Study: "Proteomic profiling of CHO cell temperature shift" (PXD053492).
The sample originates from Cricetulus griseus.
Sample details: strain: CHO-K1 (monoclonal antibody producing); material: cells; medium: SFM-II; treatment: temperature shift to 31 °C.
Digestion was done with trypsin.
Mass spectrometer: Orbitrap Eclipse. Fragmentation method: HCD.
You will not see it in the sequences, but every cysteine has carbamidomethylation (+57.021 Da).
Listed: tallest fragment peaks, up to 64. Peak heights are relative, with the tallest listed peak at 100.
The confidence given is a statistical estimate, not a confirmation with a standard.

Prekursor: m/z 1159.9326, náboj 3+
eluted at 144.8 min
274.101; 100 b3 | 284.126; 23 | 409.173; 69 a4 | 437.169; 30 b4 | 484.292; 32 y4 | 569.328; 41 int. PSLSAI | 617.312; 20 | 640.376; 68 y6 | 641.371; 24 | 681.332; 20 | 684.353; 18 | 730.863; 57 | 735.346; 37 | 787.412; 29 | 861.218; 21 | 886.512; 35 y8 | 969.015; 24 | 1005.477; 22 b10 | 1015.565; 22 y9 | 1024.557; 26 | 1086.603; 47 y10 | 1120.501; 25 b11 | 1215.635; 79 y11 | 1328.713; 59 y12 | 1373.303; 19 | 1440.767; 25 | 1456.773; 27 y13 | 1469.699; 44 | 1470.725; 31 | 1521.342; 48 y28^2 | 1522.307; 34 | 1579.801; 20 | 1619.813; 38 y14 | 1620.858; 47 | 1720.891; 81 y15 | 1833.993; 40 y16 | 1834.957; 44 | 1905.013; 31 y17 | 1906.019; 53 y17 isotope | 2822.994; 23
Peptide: TGDYPSLSAIDIQVLALTYQLEAEFVGVSHLK 0.99
Formula: C159H249N37O50
Calculated monoisotopic mass: 3476.8079 Da
Bond coverage: 16 of 31
Neutral mass: 3476.776 Da
Residues the ladder does not order: T1-D3, P5-I10, I12-L15, F25-V26, G27-V28, S29-K32